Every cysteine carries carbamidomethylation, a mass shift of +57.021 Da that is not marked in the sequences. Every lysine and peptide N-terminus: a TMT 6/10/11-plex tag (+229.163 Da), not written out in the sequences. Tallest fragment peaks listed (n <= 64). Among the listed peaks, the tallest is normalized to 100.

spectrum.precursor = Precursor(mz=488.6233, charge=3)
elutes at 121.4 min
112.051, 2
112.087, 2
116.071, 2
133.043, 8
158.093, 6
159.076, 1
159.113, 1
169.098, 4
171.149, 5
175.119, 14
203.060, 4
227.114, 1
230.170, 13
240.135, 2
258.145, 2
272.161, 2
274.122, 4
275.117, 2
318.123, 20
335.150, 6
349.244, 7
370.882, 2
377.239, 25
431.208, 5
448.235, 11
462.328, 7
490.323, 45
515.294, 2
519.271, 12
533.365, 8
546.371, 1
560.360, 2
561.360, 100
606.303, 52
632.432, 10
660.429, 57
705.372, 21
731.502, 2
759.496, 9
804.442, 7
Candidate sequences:
1. FLAVVVSALCR (0.99)
Formula: C64[13C]4H115N16[15N]O16S | Calculated monoisotopic mass: 1462.8533 Da | Precursor error: -3.6 ppm | Intensity explained: 94% | Backbone bonds with an ion: 10 of 10 | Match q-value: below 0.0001 | Neutral mass: 1462.848 Da
Peak labels: 112.087 = imm R-NH3; 133.043 = imm C(cam); 158.093 = y1-NH3; 159.076 = internal-SA; 175.119 = y1; 230.170 = intact tag; 240.135 = internal-VSA-H2O; 258.145 = internal-VSA; 272.161 = internal-SAL; 274.122 = internal-LC; 318.123 = y2-NH3; 335.150 = y2; 349.244 = a1; 377.239 = b1; 431.208 = y3-NH3; 448.235 = y3; 462.328 = a2; 490.323 = b2; 519.271 = y4; 533.365 = a3; 561.360 = b3; 606.303 = y5; 632.432 = a4; 660.429 = b4; 705.372 = y6; 731.502 = a5; 759.496 = b5; 804.442 = y7

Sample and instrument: This sample is of Danio rerio origin. Tissue homogenized in urea/thiourea/CHAPS/TEAB; TCEP reduction, iodoacetamide alkylation, overnight trypsin digestion; TMT-6plex labelling and pooling; nanoLC gradient 5–95% acetonitrile, data-dependent acquisition on Q Exactive. Recorded for this sample: material: testis; time: 21 days exposure. The protease here was trypsin. MS used: Q Exactive.